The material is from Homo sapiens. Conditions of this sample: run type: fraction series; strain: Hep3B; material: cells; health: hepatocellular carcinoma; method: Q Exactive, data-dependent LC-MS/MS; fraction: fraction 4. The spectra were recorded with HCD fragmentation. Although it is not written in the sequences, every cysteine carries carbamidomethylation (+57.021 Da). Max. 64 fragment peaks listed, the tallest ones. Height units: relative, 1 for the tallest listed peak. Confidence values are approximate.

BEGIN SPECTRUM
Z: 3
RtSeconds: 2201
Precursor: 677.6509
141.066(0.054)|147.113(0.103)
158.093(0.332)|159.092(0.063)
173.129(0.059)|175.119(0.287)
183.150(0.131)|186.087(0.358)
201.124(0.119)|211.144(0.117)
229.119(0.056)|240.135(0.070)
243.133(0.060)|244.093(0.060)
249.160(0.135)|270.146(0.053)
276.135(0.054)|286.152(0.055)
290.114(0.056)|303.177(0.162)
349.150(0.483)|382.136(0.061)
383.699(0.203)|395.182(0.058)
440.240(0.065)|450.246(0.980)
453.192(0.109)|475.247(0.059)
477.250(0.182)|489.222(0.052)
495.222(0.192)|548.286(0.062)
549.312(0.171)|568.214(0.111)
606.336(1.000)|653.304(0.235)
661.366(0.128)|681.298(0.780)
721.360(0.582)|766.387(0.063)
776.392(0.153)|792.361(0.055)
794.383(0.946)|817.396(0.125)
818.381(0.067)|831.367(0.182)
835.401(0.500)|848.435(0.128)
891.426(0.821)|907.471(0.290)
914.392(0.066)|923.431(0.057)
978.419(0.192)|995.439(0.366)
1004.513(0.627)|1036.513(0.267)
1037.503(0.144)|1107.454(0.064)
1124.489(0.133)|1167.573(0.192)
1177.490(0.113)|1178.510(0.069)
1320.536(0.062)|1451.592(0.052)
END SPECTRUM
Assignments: y1 at 175.119, y2 at 303.177, y3 at 450.246, y4 at 549.312, y5 at 606.336, y6 at 721.360, y7 at 835.401, y8 at 995.439, y9 at 1124.489, b2 at 229.119, b4 at 495.222, b5 at 681.298, b6 at 794.383, b7 at 907.471, b8 at 1036.513, y1-NH3 at 158.093, y2-NH3 at 286.152, y7-H2O at 817.396, y7-NH3 at 818.381, y8-NH3 at 978.419, y8-H2O++ at 489.222, y9-NH3 at 1107.454, b9-H2O at 1178.510, a2 at 201.124, a5 at 653.304, a6 at 766.387, int. IE at 243.133, int. FQ at 276.135, int. DEH at 382.136, int. EHW at 453.192, int. DEHW at 568.214, Imm-W at 159.092
Possible sequences:
* IDEHWIIECNDGVFQR (high)
Calculated monoisotopic mass: 2029.9316 Da
From protein: Guanidinoacetate N-methyltransferase (GAMT, Q14353)
Organism: Homo sapiens
Observed mass: 2029.931 Da
Order not fixed by the main ion series: I1-D2, E3-H4